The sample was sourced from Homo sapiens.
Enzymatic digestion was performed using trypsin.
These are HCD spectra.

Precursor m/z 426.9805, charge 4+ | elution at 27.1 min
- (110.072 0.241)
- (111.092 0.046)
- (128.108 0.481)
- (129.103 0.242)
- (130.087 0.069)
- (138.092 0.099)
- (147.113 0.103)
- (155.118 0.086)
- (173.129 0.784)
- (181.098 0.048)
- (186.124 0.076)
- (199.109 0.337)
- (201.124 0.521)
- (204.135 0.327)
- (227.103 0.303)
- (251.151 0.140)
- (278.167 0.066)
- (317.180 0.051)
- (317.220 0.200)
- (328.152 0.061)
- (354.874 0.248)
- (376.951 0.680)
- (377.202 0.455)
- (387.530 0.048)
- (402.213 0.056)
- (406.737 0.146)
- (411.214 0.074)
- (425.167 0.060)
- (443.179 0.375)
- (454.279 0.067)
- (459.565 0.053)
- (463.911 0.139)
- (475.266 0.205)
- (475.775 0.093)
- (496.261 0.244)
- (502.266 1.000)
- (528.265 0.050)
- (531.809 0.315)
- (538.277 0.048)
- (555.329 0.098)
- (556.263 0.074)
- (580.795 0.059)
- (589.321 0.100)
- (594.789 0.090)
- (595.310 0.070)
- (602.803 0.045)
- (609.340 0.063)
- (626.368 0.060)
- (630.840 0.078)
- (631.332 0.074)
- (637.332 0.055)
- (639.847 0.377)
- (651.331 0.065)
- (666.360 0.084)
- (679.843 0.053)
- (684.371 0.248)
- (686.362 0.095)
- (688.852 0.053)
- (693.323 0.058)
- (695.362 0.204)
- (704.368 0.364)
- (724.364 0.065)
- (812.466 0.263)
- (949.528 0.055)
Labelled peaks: 147.11 [y1]; 204.14 [y2]; 317.22 [y3]; 454.28 [y4]; 555.33 [y5]; 278.17 [y5(2+)]; 684.37 [y6]; 812.47 [y7]; 406.74 [y7(2+)]; 949.53 [y8]; 475.27 [y8(2+)]; 317.18 [y8(3+)]; 531.81 [y9(2+)]; 354.87 [y9(3+)]; 589.32 [y10(2+)]; 639.85 [y11(2+)]; 704.37 [y12(2+)]; 502.27 [y13(3+)]; 376.95 [y13(4+)]; 402.21 [y14(4+)]; 201.12 [b2]; 528.27 [b5]; 129.10 [y1-H2O]; 130.09 [y1-NH3]; 186.12 [y2-H2O]; 666.36 [y6-H2O]; 630.84 [y11-H2O(2+)]; 631.33 [y11-NH3(2+)]; 695.36 [y12-H2O(2+)]; 173.13 [a2]; 181.10 [TP-H2O internal]; 199.11 [TP internal]; 227.10 [PE internal]; 251.15 [LH internal]; 328.15 [TPE internal]; 443.18 [PETD internal]; 556.26 [PETDL internal]; 693.32 [PETDLH internal]; 110.07 [imm H]; 377.20 [y13(4+) iso1]
Best match: VTPETDLHKETHLGK
Estimated confidence: very high, 99%
Chemical formula: C74H121N21O25
Mass error: +5.1 ppm
Intensity explained: 80%
Source protein: Zinc finger protein 550 (ZNF550, Q7Z398)
Species: Homo sapiens
Observed mass: 1703.893 Da
Residues whose order the peaks leave open: none